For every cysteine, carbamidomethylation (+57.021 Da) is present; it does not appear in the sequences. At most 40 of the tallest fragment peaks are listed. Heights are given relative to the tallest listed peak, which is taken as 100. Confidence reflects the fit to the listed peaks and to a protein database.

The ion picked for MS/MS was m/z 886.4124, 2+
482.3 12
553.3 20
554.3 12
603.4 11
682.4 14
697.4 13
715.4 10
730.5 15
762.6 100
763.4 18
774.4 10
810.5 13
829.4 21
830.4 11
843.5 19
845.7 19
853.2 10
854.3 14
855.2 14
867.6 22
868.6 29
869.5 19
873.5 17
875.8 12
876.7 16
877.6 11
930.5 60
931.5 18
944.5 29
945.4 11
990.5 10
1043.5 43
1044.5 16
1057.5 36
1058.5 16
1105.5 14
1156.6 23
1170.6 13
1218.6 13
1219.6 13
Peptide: M(ox)TPQQILDFEAGYSR
Confidence in the match: low
Not ruled out: M(ox)TPQQLLDFEAGYSR [low]
Mass alone cannot separate the I and L versions.
Precursor neutral mass: 1770.810 Da
Matched peaks (best match): {"482.3": "y(4)", "553.3": "y(5)", "682.4": "y(6)", "697.4": "b(6)-H2O", "715.4": "b(6)", "762.6": "y(13)++", "810.5": "b(7)-H2O", "829.4": "y(7)", "830.4": "y(7) 13C", "944.5": "y(8)", "945.4": "y(8) 13C", "1057.5": "y(9)", "1058.5": "y(9) 13C", "1170.6": "y(10)"}

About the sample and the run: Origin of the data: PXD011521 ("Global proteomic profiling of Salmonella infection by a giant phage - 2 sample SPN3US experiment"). Protease: trypsin. Which instrument? LTQ Orbitrap Velos. Low-resolution MS/MS; allow 0.5 m/z on fragment masses.